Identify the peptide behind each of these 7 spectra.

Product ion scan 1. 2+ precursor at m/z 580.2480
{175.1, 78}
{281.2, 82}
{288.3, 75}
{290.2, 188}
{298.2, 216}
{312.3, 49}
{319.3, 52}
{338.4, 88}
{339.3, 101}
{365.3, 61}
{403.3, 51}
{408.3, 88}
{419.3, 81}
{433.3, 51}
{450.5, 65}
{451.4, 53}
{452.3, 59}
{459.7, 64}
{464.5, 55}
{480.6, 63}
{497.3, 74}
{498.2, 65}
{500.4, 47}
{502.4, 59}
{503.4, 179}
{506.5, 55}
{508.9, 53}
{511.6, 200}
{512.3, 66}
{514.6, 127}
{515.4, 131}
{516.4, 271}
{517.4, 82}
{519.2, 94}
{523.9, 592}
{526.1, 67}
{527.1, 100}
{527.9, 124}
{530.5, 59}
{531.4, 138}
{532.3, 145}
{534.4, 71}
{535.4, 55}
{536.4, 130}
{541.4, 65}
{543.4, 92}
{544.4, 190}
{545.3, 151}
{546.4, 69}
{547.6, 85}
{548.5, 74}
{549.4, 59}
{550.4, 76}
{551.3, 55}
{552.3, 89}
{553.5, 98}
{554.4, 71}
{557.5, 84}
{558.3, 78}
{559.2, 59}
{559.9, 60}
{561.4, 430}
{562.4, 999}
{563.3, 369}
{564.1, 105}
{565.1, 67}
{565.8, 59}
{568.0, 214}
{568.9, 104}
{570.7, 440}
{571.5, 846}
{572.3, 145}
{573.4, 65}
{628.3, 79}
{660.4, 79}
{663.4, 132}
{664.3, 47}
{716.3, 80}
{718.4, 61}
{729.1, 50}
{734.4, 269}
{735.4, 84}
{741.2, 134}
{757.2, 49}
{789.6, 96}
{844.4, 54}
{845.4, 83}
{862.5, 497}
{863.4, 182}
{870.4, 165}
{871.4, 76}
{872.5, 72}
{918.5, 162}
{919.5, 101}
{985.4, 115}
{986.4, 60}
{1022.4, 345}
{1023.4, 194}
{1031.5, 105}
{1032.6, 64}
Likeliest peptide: HC(cam)QAMIEDR
Confidence: 0.90
Monoisotopic mass: 1158.4910 Da
Precursor mass error: -8.2 ppm
Neutral mass: 1158.481 Da
Peak identities: y(1) at 175.1, y(2) at 290.2, b(2) at 298.2, y(3) at 419.3, b(4) at 497.3, y(4)-NH3 at 515.4, y(4) at 532.3, parent-H2O(2+) at 571.5, b(5) at 628.3, y(5) at 663.4, y(5) isotope at 664.3, y(6) at 734.4, y(6) isotope at 735.4, y(7)-H2O at 844.4, y(7) at 862.5, y(7) isotope at 863.4, b(7) at 870.4, b(7) isotope at 871.4, b(8) at 985.4, b(8) isotope at 986.4, y(8) at 1022.4, y(8) isotope at 1023.4

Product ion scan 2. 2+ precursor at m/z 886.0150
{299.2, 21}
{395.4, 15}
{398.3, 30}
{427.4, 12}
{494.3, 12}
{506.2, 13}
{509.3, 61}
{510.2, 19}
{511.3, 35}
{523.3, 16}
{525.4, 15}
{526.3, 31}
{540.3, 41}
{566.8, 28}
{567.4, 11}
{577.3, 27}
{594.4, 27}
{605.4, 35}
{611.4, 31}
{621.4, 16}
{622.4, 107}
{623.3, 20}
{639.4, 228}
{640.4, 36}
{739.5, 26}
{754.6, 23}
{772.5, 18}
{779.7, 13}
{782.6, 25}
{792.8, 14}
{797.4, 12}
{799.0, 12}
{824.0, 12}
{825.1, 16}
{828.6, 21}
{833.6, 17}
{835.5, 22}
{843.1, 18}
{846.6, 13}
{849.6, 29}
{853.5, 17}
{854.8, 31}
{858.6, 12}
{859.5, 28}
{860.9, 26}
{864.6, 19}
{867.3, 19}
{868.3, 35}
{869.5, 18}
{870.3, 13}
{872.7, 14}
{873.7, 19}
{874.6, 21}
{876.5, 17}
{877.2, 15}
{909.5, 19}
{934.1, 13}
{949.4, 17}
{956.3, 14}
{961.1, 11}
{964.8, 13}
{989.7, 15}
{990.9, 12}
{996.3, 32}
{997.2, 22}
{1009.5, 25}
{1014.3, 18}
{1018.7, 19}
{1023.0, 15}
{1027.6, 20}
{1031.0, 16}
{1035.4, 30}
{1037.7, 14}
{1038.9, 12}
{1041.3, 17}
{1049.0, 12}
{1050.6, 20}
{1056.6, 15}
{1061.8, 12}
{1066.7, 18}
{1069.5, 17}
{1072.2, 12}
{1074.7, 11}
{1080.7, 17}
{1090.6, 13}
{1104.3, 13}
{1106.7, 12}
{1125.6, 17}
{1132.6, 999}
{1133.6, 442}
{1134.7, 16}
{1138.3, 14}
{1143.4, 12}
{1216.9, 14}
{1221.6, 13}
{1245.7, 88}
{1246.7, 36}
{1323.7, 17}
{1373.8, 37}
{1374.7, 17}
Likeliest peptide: VNALQIPPGVSIFFIR
Confidence: 0.90
Monoisotopic mass: 1770.0192 Da
Precursor mass error: -2.1 ppm
Neutral mass: 1770.015 Da
Peak identities: b(4) at 398.3, b(5)-NH3 at 509.3, b(5)-NH3 isotope at 510.2, b(5) at 526.3, y(10)(2+) at 566.8, a(6) at 611.4, b(6)-NH3 at 622.4, b(6) at 639.4, b(6) isotope at 640.4, y(6) at 782.6, y(10) at 1132.6, y(10) isotope at 1133.6, y(11) at 1245.7, y(11) isotope at 1246.7, y(12) at 1373.8, y(12) isotope at 1374.7

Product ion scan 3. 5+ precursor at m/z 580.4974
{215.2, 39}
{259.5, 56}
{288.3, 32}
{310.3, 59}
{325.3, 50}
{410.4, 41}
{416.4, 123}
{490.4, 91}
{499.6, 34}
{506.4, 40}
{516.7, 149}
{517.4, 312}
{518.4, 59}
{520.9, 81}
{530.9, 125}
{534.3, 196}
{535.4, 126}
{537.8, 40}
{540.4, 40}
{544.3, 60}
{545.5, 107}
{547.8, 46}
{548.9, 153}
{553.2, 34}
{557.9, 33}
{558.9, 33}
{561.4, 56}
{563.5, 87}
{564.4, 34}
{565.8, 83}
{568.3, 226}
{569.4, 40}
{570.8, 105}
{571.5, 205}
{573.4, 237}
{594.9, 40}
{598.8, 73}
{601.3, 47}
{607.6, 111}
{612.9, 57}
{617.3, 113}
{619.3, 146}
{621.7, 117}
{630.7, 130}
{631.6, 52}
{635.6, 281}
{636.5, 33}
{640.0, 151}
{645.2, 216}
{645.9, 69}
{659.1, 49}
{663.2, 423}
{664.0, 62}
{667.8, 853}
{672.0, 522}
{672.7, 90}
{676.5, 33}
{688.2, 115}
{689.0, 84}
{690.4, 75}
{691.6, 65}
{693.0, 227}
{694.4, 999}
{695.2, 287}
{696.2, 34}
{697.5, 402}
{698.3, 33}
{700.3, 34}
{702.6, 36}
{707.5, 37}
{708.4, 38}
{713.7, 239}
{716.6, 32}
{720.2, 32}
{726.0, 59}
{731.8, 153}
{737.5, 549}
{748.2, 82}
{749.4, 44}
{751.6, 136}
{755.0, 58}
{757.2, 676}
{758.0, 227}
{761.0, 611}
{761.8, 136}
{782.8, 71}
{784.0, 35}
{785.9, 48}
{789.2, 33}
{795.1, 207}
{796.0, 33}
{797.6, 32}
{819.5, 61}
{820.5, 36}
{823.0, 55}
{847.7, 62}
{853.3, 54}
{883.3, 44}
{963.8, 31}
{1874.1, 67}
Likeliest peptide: ITQFEAEFLDHVKGHQQEMLTQIR
Confidence: 0.99
Monoisotopic mass: 2897.4494 Da
Precursor mass error: +0.4 ppm
Neutral mass: 2897.451 Da
Peak identities: b(2) at 215.2, y(2) at 288.3, b(3)-H2O at 325.3, y(3) at 416.4, b(4) at 490.4, y(4) at 517.4, y(4) isotope at 518.4, b(5)-H2O at 601.3, y(15)(3+) at 607.6, b(5) at 619.3, y(5) at 630.7, y(5) isotope at 631.6, y(16)(3+) at 645.2, b(6) at 690.4, y(17)(3+) at 694.4, b(18)(3+) at 713.7, y(18)(3+) at 737.5, b(19)(3+) at 757.2, y(19)(3+) at 761.0, y(6) at 761.8, b(20)(3+) at 795.1, b(7) at 819.5, b(7) isotope at 820.5

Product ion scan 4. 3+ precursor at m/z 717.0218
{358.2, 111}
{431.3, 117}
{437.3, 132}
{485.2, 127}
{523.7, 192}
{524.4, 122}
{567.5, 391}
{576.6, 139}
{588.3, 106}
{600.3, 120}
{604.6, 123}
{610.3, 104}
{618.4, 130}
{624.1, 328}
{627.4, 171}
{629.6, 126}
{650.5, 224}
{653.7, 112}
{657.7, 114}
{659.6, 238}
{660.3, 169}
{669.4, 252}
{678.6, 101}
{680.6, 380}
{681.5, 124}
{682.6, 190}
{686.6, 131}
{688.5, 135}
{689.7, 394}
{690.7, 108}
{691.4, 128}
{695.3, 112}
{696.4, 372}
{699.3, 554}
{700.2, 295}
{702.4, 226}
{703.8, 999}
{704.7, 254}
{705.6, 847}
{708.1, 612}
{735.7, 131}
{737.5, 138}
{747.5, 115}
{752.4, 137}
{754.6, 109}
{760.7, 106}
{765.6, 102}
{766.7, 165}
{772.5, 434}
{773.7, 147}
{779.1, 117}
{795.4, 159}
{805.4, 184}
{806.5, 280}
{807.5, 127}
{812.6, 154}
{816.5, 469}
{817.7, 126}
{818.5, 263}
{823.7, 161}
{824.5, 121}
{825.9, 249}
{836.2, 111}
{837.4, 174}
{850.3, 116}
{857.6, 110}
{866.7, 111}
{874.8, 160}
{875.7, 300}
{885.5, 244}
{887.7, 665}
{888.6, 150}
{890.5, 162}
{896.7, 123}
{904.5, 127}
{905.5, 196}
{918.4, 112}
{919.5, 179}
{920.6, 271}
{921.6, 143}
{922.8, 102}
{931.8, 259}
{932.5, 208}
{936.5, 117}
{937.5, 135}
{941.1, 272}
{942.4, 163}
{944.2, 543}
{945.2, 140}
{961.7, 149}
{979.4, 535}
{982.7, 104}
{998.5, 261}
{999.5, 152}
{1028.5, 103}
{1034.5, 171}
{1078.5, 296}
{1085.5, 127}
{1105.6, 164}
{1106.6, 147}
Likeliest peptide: DEITEALLLSQNTPGMMSAK
Confidence: 0.99
Monoisotopic mass: 2148.0443 Da
Precursor mass error: -0.3 ppm
Neutral mass: 2148.044 Da
Peak identities: b(3) at 358.2, y(5) at 567.5, y(11)(2+) at 576.6, b(5) at 588.3, y(13)(2+) at 689.7, b(7) at 772.5, b(7) isotope at 773.7, b(16)(2+) or a(8) at 857.6, b(8) at 885.5, y(17)(2+) at 896.7, y(9) at 936.5, b(9) at 998.5, b(9) isotope at 999.5

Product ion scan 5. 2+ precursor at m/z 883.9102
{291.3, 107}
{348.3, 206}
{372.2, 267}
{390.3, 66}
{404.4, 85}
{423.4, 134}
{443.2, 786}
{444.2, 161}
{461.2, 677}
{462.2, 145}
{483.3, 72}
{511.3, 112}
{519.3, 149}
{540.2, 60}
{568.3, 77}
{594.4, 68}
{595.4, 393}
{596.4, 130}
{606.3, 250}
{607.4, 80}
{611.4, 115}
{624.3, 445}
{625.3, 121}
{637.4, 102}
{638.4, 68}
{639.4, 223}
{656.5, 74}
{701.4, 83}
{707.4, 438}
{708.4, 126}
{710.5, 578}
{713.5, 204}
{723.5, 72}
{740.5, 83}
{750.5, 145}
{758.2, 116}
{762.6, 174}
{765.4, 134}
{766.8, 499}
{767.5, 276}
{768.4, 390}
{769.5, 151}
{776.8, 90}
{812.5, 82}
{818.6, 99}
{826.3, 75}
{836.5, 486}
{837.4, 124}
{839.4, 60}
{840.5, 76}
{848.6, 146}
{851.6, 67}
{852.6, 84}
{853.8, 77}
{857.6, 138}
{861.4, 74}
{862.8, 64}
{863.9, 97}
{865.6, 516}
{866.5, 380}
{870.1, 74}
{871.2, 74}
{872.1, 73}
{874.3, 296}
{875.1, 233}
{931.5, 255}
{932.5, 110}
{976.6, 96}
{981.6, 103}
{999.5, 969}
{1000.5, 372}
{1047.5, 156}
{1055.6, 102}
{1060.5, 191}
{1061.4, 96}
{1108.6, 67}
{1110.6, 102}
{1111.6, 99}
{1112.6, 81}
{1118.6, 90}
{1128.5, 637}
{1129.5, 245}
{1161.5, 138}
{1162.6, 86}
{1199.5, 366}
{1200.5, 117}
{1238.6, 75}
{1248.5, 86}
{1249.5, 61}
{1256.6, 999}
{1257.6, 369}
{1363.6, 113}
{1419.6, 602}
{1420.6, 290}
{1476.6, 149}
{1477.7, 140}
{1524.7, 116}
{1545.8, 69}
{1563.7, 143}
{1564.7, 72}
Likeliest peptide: AYIYGAEYETSDLSGK
Confidence: 0.99
Monoisotopic mass: 1765.8047 Da
Precursor mass error: +0.7 ppm
Neutral mass: 1765.806 Da
Peak identities: y(3) at 291.3, b(3) at 348.3, y(4) at 404.4, a(4) at 483.3, b(4) at 511.3, y(5) at 519.3, a(5) at 540.2, b(5) at 568.3, y(6) at 606.3, y(6) isotope at 607.4, a(6) at 611.4, b(6) at 639.4, y(7) at 707.4, y(7) isotope at 708.4, y(13)(2+) at 710.5, a(7) at 740.5, y(14)(2+) at 766.8, b(7) at 768.4, b(7) isotope at 769.5, y(8) at 836.5, y(8) isotope at 837.4, y(15)-H2O(2+) at 839.4, y(15)(2+) at 848.6, b(8) at 931.5, b(8) isotope at 932.5, y(9) at 999.5, y(9) isotope at 1000.5, b(9) at 1060.5, b(9) isotope at 1061.4, y(10)-H2O at 1110.6, y(10) at 1128.5, y(10) isotope at 1129.5, b(10) at 1161.5, b(10) isotope at 1162.6, y(11) at 1199.5, y(11) isotope at 1200.5, y(12)-H2O at 1238.6, b(11) at 1248.5, b(11) isotope at 1249.5, y(12) at 1256.6, y(12) isotope at 1257.6, b(12) at 1363.6, y(13) at 1419.6, y(13) isotope at 1420.6, b(13) at 1476.6, b(13) isotope at 1477.7, b(14)-H2O at 1545.8, b(14) at 1563.7, b(14) isotope at 1564.7

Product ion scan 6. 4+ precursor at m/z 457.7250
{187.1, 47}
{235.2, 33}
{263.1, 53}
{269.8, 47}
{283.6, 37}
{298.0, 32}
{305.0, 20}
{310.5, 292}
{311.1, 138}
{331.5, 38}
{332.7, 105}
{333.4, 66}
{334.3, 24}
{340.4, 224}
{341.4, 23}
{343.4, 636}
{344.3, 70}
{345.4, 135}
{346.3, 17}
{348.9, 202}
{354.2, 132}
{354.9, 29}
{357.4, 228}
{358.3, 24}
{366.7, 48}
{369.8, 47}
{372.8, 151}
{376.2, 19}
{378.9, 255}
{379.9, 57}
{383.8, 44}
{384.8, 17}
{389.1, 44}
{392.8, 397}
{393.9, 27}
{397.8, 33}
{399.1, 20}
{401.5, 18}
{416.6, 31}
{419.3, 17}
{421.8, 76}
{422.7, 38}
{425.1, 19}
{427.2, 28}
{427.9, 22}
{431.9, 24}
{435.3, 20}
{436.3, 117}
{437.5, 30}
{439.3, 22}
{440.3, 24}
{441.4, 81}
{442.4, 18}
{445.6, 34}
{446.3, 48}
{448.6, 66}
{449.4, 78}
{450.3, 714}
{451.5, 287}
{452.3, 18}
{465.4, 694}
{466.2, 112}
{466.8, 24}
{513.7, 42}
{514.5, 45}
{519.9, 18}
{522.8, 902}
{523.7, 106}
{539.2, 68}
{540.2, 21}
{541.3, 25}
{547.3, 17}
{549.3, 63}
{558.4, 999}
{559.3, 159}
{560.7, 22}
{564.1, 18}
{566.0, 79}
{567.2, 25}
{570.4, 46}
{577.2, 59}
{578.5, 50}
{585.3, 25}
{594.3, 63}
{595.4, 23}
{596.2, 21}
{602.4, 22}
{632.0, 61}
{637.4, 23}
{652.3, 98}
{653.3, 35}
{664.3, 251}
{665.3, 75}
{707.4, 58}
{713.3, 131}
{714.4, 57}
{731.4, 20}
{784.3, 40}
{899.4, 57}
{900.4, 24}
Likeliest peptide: FRDFFADPTENANRK
Confidence: 0.99
Monoisotopic mass: 1826.8700 Da
Precursor mass error: +0.5 ppm
Neutral mass: 1826.871 Da
Peak identities: y(8)(3+) at 310.5, b(5)(2+) at 357.4, y(10)(3+) at 372.8, b(6)(2+) at 392.8, b(7)-H2O(2+) at 441.4, b(7)(2+) at 450.3, y(8)(2+) at 465.4, y(9)(2+) at 522.8, y(10)(2+) at 558.4, y(5) at 602.4, b(5) at 713.3, y(6) at 731.4, b(6) at 784.3, b(7) at 899.4, b(7) isotope at 900.4

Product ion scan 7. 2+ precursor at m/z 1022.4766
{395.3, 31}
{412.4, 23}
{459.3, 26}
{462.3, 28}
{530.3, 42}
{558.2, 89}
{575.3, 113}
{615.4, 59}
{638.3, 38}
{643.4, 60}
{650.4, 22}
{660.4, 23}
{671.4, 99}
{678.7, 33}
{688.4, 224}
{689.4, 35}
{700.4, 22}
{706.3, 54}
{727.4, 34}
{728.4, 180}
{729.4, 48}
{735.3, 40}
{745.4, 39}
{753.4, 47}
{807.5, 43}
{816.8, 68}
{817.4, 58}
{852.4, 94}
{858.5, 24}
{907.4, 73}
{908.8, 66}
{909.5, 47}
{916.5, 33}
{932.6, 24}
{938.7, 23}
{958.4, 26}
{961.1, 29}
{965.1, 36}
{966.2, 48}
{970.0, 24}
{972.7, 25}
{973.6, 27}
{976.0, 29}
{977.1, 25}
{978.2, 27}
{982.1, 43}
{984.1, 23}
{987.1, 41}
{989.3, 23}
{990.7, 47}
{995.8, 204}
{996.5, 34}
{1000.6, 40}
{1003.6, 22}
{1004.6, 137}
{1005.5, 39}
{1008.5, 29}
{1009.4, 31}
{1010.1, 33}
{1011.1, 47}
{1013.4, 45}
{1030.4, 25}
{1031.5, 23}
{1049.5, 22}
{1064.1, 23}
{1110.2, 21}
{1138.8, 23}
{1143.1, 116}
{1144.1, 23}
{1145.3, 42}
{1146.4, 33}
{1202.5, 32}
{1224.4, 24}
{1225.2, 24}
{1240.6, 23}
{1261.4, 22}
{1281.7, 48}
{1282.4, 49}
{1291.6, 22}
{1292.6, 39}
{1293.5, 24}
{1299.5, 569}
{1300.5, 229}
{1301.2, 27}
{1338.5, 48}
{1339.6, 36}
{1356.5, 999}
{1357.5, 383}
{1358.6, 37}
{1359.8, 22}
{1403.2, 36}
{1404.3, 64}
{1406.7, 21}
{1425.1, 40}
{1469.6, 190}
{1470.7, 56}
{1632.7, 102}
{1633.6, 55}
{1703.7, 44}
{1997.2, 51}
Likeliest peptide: NLLAYIGPGDNYDAM(ox)SSAR
Confidence: 0.99
Monoisotopic mass: 2042.9368 Da
Precursor mass error: +0.9 ppm
Neutral mass: 2042.939 Da
Peak identities: b(4)-NH3 at 395.3, b(4) at 412.4, b(5)-NH3 at 558.2, b(5) at 575.3, y(6) at 638.3, a(6) at 660.4, b(6)-NH3 at 671.4, y(13)(2+) at 678.7, b(6) at 688.4, b(6) isotope at 689.4, b(7)-H2O at 727.4, b(7)-NH3 at 728.4, b(7)-NH3 isotope at 729.4, b(7) at 745.4, y(7) at 753.4, y(15)(2+) at 816.8, y(16)(2+) at 852.4, b(10)-H2O at 996.5, y(9) at 1030.4, y(11) at 1202.5, y(12)-NH3 at 1282.4, b(12) at 1291.6, y(12) at 1299.5, y(12) isotope at 1300.5, y(13)-H2O at 1338.5, y(13)-H2O isotope at 1339.6, y(13) at 1356.5, y(13) isotope at 1357.5, b(13) at 1406.7, y(14) at 1469.6, y(14) isotope at 1470.7, y(15) at 1632.7, y(15) isotope at 1633.6, y(16) at 1703.7

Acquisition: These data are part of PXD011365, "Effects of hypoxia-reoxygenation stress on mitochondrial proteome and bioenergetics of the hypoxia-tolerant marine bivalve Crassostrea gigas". Sample from Magallana gigas. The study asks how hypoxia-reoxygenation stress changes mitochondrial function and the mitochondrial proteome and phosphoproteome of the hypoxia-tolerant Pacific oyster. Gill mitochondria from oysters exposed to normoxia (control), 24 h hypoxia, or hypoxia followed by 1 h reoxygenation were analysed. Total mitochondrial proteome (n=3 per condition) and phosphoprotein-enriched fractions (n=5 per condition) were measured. Protease for the digest: trypsin. Fragment m/z values are accurate only to about 0.5.